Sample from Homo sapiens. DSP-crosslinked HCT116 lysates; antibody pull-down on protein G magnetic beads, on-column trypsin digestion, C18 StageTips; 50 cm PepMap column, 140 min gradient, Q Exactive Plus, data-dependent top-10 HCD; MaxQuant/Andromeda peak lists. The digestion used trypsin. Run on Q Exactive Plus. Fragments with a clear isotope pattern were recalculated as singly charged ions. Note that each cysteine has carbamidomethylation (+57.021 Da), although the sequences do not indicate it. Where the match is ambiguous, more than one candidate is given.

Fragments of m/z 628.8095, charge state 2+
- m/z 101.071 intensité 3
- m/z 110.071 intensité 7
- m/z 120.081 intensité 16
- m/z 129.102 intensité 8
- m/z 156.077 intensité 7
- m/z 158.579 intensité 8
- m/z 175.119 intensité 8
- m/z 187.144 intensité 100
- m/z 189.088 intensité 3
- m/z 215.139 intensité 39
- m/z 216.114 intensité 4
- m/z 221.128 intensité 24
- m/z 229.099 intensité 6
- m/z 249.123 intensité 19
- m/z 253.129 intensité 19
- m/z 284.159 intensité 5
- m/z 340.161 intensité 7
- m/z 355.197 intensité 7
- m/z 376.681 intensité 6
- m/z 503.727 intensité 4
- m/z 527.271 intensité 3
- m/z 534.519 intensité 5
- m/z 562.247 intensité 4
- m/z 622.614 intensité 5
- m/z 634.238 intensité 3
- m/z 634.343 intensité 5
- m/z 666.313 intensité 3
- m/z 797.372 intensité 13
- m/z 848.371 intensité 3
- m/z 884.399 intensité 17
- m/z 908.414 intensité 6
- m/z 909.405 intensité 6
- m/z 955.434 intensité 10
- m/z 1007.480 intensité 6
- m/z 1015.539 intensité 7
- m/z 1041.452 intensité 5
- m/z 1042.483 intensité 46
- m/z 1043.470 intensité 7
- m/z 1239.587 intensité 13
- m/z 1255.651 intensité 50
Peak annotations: 156.08 [y1+], 253.13 [y2+], 340.16 [y3+], 797.37 [y7+], 884.40 [y8+], 955.43 [y9+], 1042.48 [y10+], 215.14 [b2+], 284.16 [b3-H2O+], 355.20 [b4-H2O+], 187.14 [a2+], 189.09 [internal ST], 101.07 [imm(Q)], 110.07 [imm(H)]
Sequence: TLSASTQDLSPH
Assignment confidence: 0.99
Mods: none
Formula: C52H85N15O21
Theoretical neutral mass: 1255.6044 Da
Matched intensity: 55%
Backbone bonds with an ion: 7 of 11
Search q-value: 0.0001
Source protein: Kinesin light chain 3 (KLC3, Q6P597)
Position in protein: 493-504
Neutral mass: 1255.604 Da
Residues the ladder does not order: T1-L2, T6-L9